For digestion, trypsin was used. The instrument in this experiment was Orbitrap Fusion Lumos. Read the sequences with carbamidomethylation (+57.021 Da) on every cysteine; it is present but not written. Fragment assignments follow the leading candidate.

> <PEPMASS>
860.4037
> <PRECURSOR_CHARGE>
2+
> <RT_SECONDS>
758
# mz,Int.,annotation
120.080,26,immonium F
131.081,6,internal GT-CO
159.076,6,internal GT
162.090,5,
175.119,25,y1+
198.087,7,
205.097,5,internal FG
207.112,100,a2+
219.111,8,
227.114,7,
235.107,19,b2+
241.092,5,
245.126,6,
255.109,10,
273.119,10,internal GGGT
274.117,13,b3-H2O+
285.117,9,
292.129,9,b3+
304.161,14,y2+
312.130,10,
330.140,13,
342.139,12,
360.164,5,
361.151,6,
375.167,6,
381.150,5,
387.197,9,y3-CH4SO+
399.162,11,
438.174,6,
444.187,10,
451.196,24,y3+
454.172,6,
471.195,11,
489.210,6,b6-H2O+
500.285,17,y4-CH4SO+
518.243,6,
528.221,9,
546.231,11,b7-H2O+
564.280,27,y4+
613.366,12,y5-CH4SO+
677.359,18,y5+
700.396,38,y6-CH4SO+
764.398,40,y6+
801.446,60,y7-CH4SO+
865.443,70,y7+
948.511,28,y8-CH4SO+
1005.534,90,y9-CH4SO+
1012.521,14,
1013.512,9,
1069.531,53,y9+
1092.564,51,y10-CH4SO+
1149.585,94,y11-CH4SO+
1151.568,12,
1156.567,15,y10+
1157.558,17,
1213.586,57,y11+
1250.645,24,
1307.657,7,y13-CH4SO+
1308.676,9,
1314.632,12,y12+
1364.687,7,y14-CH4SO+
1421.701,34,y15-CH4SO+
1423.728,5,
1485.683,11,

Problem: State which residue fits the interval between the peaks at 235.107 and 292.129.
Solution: The difference is 57.022, which corresponds to glycine (G), residue mass 57.021.

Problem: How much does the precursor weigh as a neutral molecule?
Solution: 1718.793 Da; that is (m/z − 1.00728) times 2.

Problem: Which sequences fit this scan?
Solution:
#1 SFGGGTGSGFTSLLM(+15.99)ER | 99%